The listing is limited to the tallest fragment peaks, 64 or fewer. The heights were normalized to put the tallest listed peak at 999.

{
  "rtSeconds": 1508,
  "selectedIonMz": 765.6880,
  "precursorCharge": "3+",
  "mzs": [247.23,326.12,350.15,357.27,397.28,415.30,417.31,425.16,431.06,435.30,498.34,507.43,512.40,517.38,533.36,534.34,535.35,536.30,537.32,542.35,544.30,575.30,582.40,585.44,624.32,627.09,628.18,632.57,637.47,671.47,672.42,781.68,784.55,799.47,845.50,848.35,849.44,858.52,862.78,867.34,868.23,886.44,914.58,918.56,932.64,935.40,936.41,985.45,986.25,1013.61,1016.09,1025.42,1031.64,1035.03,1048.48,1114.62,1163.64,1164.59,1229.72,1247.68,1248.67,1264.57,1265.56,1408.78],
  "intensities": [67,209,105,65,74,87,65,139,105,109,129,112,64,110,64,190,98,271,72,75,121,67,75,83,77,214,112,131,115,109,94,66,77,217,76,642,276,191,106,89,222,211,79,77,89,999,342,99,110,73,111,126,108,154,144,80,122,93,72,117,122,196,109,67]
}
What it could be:
1. VFSDLPVSSVTDLSFM(ox)EVC(triox)R	fairly confident, 90%
Elemental formula: C98H155N23O36S2; Calculated monoisotopic mass: 2294.0447 Da; Precursor mass error: -1.1 ppm; Bonds covered: 11 of 19
Annotated peaks:
  935.40 y(7)+
  848.35 y(6)+
  936.41 y(7)+ M+1
  849.44 y(6)+ M+1
  536.30 y(4)-H2O+
  326.12 y(2)+
  1264.57 y(10)+
  858.52 y(15)-H2O++
  534.34 a(5)+
  1048.48 y(8)+
  425.16 y(3)+
  1025.42 y(18)++
  1163.64 y(9)+
  544.30 b(5)-H2O+
  1247.68 b(12)+
  507.43 b(10)-H2O++
  1016.09 y(18)-H2O++
  1265.56 y(10)+ M+1
  1031.64 b(10)+
  985.45 b(18)++
  1164.59 y(9)+ M+1
  932.64 b(9)+
  867.34 y(15)++
  1114.62 b(11)-H2O+
  914.58 b(9)-H2O+
  845.50 b(8)+
  582.40 y(9)++
  1013.61 b(10)-H2O+
  1229.72 b(12)-H2O+
  247.23 b(2)+

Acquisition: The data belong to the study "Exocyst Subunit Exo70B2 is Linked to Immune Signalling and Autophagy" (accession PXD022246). Material from Arabidopsis thaliana was analysed. Proteins were cut into peptides with trypsin. Instrument: Q Exactive Plus, CID. Fragment m/z values are accurate only to about 0.5.